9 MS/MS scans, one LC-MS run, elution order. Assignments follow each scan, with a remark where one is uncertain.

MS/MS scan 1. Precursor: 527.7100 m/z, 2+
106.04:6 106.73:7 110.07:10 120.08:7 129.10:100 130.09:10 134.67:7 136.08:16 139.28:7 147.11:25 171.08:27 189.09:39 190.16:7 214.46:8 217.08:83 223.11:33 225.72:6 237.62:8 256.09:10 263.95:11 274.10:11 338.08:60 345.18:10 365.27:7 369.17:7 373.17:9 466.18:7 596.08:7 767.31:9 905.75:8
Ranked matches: {"TDASDVKPC[+119.0041]": 0.40}
Observed mass: 1053.405 Da
Peaks accounted for: y2 +PC[+119.0041] (338.08) | y3 +K (466.18) | y6 +SDV (767.31) | b2 +TD (217.08) | a2 (189.09) | internal DAS-H2O (256.09) | internal DAS (274.10) | internal ASDV (373.17)

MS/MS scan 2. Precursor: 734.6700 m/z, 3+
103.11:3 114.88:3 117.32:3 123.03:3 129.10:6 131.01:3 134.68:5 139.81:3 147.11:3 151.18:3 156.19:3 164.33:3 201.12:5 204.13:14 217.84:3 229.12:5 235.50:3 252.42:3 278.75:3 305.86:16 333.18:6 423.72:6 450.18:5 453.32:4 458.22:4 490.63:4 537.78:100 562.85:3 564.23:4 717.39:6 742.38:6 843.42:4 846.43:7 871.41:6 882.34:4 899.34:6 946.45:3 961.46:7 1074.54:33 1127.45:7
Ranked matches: unassigned
Observed mass: 2200.988 Da

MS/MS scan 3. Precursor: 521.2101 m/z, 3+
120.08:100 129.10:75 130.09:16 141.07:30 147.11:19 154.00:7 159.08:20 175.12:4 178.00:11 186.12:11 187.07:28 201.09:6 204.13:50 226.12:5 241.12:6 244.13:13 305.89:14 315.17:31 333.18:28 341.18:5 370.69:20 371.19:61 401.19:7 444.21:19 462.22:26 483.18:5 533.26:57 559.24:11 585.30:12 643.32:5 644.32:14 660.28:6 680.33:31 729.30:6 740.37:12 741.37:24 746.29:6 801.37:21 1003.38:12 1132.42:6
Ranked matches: {"ADDKETC[+119.0041]FAEEGK": 0.40}
Observed mass: 1560.608 Da
Peaks accounted for: y1 +K (147.11) | y2 +G (204.13) | y3 +E (333.18) | y4 +E (462.22) | y5 +A (533.26) | y6 +F (680.33) | y8 +TC[+119.0041] (1003.38) | y9 +E (1132.42) | b2 +AD (187.07) | b5 +DKE (559.24) | b6 +T (660.28) | y1-H2O (129.10) | y1-NH3 (130.09) | y2-H2O (186.12) | y3-H2O (315.17) | y4-H2O (444.21) | a2 (159.08) | internal AE (201.09) | internal DK (244.13) | imm. F (120.08)

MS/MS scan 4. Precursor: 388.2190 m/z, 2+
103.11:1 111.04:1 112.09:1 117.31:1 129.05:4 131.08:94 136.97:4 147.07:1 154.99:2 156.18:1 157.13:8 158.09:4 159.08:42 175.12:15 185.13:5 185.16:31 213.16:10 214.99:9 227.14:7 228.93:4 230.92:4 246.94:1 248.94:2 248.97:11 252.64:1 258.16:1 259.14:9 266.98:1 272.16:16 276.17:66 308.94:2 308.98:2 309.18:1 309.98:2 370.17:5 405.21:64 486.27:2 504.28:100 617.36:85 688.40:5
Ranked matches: {"SALVETR": 0.99}
Organism: Homo sapiens; Observed mass: 774.423 Da; Order not shown by the fragments: none
Peaks accounted for: y1 +R (175.12) | y2 +T (276.17) | y3 +E (405.21) | y4 +V (504.28) | y4++ (252.64) | y5 +L (617.36) | y5++ (309.18) | y6 +A (688.40) | b2 +SA (159.08) | b3 +L (272.16) | y1-NH3 (158.09) | y2-H2O (258.16) | y2-NH3 (259.14) | y4-H2O (486.27) | a2 (131.08) | internal AL-CO (157.13) | internal AL (185.13) | internal LV-CO (185.16) | internal LV (213.16) | imm. R-NH3 (112.09)

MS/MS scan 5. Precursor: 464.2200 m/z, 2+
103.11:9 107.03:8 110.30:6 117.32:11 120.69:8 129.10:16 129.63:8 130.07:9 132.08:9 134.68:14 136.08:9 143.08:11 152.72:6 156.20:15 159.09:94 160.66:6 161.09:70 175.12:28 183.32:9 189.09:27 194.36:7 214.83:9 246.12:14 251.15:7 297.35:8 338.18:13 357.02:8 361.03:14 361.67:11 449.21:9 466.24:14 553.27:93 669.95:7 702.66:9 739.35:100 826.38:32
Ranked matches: {"TSWSQYR": 0.99}
Organism: Homo sapiens; Observed mass: 926.425 Da; Order not shown by the fragments: none
Peaks accounted for: y1 +R (175.12) | y2 +Y (338.18) | y3 +Q (466.24) | y4 +S (553.27) | y5 +W (739.35) | y6 +S (826.38) | b2 +TS (189.09) | y3-NH3 (449.21) | y5-NH3++ (361.67) | a2 (161.09) | imm. Y (136.08) | imm. W (159.09)

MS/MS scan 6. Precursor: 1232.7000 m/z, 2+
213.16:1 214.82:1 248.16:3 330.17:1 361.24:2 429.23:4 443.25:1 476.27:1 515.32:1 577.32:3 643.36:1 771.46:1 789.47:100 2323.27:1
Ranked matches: not identified
Observed mass: 2463.385 Da

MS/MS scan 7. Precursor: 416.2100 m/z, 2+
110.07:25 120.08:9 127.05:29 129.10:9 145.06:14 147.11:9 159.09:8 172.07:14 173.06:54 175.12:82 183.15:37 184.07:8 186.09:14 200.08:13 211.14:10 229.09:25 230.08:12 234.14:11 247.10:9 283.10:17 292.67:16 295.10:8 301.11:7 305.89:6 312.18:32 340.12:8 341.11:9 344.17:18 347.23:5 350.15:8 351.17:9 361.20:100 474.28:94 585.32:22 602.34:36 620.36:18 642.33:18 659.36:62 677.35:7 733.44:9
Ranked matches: {"GN[Deamidated]GQIWR": 0.95}
Organism: Homo sapiens; Observed mass: 830.405 Da; Order not shown by the fragments: G1-N2
Peaks accounted for: y1 +R (175.12) | y2 +W (361.20) | y3 +I (474.28) | y4 +Q (602.34) | y5 +G (659.36) | b2 +GN[Deamidated] (173.06) | b3 +G (230.08) | y2-NH3 (344.17) | y4-NH3 (585.32) | y5-NH3 (642.33) | b4-H2O (340.12) | b4-NH3 (341.11) | a2 (145.06) | internal GQ (186.09) | internal N[Deamidated]GQ (301.11) | imm. W (159.09)

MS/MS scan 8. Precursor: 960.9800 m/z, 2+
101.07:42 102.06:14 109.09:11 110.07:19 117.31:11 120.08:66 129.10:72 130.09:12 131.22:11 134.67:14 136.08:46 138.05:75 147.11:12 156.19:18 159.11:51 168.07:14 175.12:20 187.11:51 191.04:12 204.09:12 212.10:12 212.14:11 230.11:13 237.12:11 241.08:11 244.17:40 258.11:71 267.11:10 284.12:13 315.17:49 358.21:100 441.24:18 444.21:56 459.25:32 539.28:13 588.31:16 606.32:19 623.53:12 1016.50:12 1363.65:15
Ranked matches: {"SVQEIQATFFYFTPNK picked at isotope +1": 0.99}
Observed mass: 1919.945 Da (M+1 peak); Order not shown by the fragments: S1-V2, Q6-Y11, P14-N15
Peaks accounted for: y1 +K (147.11) | y3 +PN (358.21) | y4 +T (459.25) | y5 +F (606.32) | y11 (1363.65) | b2 +SV (187.11) | b3 +Q (315.17) | b4 +E (444.21) | y1-H2O (129.10) | y1-NH3 (130.09) | y4-H2O (441.24) | y5-H2O (588.31) | b5-H2O (539.28) | a2 (159.11) | internal PN (212.10) | internal QE-CO (230.11) | internal QE (258.11) | imm. Q (101.07) | imm. E (102.06) | imm. F (120.08) | imm. Y (136.08)

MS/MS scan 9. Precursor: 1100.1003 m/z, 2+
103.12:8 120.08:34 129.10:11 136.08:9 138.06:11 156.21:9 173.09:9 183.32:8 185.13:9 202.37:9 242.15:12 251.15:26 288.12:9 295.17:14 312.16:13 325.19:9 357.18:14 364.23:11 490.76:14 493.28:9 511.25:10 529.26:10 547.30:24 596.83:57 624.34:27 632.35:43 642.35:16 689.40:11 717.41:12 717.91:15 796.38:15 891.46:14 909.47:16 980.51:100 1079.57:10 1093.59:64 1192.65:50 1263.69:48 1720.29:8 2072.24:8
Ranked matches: {"LHLETDSLALVALGALDTALY": 0.99}
Observed mass: 2198.186 Da; Order not shown by the fragments: L1-H2, T5-S7, L13-G14, A15-A19, L20-Y21
Peaks accounted for: y2 +LY (295.17) | b2 +LH (251.15) | b3 +L (364.23) | b4 +E (493.28) | b7 +TDS (796.38) | b8 +L (909.47) | b9 +A (980.51) | b10 +L (1093.59) | b10++ (547.30) | b11 +V (1192.65) | b11++ (596.83) | b12 +A (1263.69) | b12++ (632.35) | b14++ +LG (717.41) | b8-H2O (891.46) | internal TA (173.09) | internal LA (185.13) | internal ALG (242.15) | internal DTA (288.12) | internal GALD (357.18) | imm. Y (136.08) | b14++ 13C (717.91)

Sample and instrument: Sample origin: Homo sapiens. For digestion, trypsin was used. Data acquired on Q Exactive HF.